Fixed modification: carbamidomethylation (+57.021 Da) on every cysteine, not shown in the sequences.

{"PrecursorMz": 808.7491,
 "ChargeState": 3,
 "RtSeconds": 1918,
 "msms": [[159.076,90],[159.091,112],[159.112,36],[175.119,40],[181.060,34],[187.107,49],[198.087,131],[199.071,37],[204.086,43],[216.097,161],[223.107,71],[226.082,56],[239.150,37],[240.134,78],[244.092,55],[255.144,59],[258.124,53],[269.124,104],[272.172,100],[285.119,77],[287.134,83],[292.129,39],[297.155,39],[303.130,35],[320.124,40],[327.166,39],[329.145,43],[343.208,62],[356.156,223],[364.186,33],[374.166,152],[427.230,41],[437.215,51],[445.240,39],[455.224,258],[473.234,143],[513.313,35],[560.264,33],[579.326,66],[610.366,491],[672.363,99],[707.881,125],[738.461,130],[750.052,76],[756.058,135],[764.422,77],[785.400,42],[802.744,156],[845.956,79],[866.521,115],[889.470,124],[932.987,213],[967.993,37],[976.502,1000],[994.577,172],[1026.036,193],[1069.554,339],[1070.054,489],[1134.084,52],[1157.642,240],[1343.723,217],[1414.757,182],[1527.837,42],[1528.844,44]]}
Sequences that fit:
#1 ASQSVSSSYLAWYQQKPGLAPR | 99%
Molecular formula: C109H166N30O33 | Precursor error: +0.9 ppm | Cleavages seen: 19 of 21 | Precursor neutral mass: 2423.225 Da | Specificity: one end was not made by the enzyme | Residues whose order the peaks leave open: A1-S2, G18-L19
Peaks accounted for: b2 (159.076), imm W (159.091), internal SV-CO (159.112), y1 (175.119), internal SV (187.107), internal SQ-H2O (198.087), internal SQ (216.097), y2-NH3 (255.144), internal AW (258.124), b3-H2O (269.124), y2 (272.172), internal SQS-H2O (285.119), b3 (287.134), internal YQ (292.129), internal SQS (303.130), y3 (343.208), b4-H2O (356.156), internal SYL (364.186), b4 (374.166), a5 (445.240), b5-H2O (455.224), b5 (473.234), y5 (513.313), b6 (560.264), y10++ (579.326), y6 (610.366), y11++ (672.363), y12++ (707.881), y7 (738.461), y20+++ (756.058), y13++ (764.422), parent-H2O+++ (802.744), y14++ (845.956), y8 (866.521), y15++ (889.470), y16++ (932.987), y17-NH3++ (967.993), y17++ (976.502), y9 (994.577), y18++ (1026.036), y19++ (1069.554), y19++ iso1 (1070.054), y10 (1157.642), y11 (1343.723), y12 (1414.757), y13 (1527.837), y13 iso1 (1528.844)

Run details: Sample details: material: plasma. Proteins were digested with trypsin. Fragmentation by HCD.